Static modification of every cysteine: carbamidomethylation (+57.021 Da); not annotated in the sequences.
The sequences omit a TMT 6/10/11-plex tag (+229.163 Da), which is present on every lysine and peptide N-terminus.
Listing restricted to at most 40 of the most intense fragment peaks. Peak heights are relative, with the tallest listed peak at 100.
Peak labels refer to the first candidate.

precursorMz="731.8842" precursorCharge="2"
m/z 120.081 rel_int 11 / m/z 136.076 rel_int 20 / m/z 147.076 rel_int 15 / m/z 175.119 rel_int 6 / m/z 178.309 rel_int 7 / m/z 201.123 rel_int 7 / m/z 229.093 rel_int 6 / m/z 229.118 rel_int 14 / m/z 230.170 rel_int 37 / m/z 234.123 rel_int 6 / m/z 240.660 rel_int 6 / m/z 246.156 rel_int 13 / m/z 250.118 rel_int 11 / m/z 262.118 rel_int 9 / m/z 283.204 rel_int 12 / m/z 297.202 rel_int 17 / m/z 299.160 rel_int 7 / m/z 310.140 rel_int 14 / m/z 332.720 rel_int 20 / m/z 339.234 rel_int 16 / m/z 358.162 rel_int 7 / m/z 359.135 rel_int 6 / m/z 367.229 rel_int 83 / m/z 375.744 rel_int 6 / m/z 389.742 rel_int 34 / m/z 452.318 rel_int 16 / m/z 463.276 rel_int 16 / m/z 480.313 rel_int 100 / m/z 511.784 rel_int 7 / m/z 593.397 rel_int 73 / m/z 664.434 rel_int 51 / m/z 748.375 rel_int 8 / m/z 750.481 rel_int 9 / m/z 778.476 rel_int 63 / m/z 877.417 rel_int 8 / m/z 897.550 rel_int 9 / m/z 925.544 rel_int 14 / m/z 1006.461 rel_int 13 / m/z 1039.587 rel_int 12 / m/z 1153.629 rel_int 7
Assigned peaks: y1 +Q at 147.076 | y2 +Y at 310.140 | b1 +H at 367.229 | b2 +I at 480.313 | b3 +L at 593.397 | b4 +A at 664.434 | b5 +N at 778.476 | b5^2+ at 389.742 | b6 +F at 925.544 | b6^2+ at 463.276 | b7 +N at 1039.587 | b8 +N at 1153.629 | b7-17^2+ at 511.784 | a1 at 339.234 | a2 at 452.318 | a5 at 750.481 | a6 at 897.550 | NN internal at 229.093 | NF-28 internal at 234.123 | NF internal at 262.118 | imm. F at 120.081 | imm. Y at 136.076 | cleaved tag at 230.170
Peptide: HILANFNNYQ, probability 0.99
Formula: C64[13C]4H100N17[15N]O18; Theoretical neutral mass: 1461.7568 Da; Precursor error: -2.0 ppm; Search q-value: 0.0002; Protein's organism: Mus musculus; Neutral mass: 1461.754 Da; Cleavage: one end was not made by the enzyme; Stretches of unproven order: none

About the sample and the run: The sample analysed here came from Mus musculus. Experimental condition: material: jejunal tissue. enzyme=trypsin. Setup: Orbitrap Fusion Lumos, HCD.